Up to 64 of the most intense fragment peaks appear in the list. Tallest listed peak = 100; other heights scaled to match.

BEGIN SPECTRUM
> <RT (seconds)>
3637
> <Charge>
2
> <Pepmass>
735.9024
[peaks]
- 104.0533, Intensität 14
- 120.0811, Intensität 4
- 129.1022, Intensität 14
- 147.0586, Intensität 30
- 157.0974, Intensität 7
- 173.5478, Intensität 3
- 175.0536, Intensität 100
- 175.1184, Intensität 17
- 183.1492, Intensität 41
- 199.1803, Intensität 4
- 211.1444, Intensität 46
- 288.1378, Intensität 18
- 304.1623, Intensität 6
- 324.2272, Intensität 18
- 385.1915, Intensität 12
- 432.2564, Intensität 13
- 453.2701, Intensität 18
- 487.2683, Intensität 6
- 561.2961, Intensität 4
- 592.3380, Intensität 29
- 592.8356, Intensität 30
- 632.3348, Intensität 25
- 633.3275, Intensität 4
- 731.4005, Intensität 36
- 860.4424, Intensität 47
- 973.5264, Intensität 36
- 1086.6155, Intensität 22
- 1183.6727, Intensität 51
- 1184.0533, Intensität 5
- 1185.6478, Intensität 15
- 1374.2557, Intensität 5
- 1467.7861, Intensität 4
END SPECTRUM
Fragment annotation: y1 +R = 175.1184; y2 +E = 304.1623; y3 +K = 432.2564; y4 +E = 561.2961; y5 +A = 632.3348; y6 +V = 731.4005; y7 +E = 860.4424; y8 +L = 973.5264; y8^2+ = 487.2683; y9 +L = 1086.6155; y10 +P = 1183.6727; y10^2+ = 592.3380; b1 +[Carbamyl]-M = 175.0536; b2 +L = 288.1378; b3 +P = 385.1915; a1 = 147.0586; internal LP-CO = 183.1492; internal LP = 211.1444; internal LPL = 324.2272; internal PLLE = 453.2701; immonium M = 104.0533; y10^2+ M+1 = 592.8356
Leading candidate: [Carbamyl]-MLPLLEVAEKER (secure)
Modifications: carbamylation on the N-terminus; Formula: C64H111N17O20S; Monoisotopic mass: 1469.7912 Da; Mass error: -0.6 ppm; Backbone bonds with an ion: 11 of 11; Protein match: Olfactomedin-like protein 3 (OLFML3, Q9NRN5); Species: Homo sapiens; Order not shown by the fragments: none

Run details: This sample is of Homo sapiens origin. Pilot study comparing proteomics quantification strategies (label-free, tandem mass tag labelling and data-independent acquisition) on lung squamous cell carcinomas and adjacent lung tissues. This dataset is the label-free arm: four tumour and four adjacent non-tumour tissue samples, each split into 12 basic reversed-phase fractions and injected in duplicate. The sample: material: lung tissue; clinical group: lung squamous cell carcinoma tumor; method: label-free LC-MS/MS, Q Exactive, basic reversed-phase fractionation; fraction: bRPLC fraction 12. Enzyme: trypsin. The peptide ions were fragmented by HCD.